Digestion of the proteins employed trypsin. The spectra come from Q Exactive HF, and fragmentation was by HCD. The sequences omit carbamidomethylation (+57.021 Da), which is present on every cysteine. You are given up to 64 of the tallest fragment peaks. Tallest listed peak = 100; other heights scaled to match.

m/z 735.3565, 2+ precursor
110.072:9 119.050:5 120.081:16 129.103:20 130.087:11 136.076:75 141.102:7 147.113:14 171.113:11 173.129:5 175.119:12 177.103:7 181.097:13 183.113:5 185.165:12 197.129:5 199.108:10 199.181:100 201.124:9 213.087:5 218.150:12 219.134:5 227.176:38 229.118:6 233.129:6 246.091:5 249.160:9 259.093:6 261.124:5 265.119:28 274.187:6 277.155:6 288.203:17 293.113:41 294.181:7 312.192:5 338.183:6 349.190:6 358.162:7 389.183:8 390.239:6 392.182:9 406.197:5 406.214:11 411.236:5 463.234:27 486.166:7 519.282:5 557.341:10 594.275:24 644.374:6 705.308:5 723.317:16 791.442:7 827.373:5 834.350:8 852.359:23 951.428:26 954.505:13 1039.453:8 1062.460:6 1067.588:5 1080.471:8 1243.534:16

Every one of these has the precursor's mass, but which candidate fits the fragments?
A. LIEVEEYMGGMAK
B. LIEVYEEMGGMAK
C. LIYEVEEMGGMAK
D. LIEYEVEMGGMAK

(C)
How many b and y ions does each candidate match? 8 for A, 10 for B, 14 for C and 11 for D.

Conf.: 99%
Annotated peaks: 147.113 = y1 | 218.150 = y2 | 349.190 = y3 | 406.214 = y4 | 463.234 = y5 | 594.275 = y6 | 723.317 = y7 | 852.359 = y8 | 951.428 = y9 | 1080.471 = y10 | 1243.534 = y11 | 227.176 = b2 | 390.239 = b3 | 519.282 = b4 | 129.103 = y1-H2O | 130.087 = y1-NH3 | 201.124 = y2-NH3 | 389.183 = y4-NH3 | 705.308 = y7-H2O | 834.350 = y8-H2O | 1062.460 = y10-H2O | 199.181 = a2 | 229.118 = int EV | 246.091 = int MGG | 249.160 = int IY-CO | 259.093 = int EE | 265.119 = int YE-CO | 277.155 = int IY | 293.113 = int YE | 358.162 = int EVE | 392.182 = int YEV | 406.197 = int IYE | 136.076 = imm Y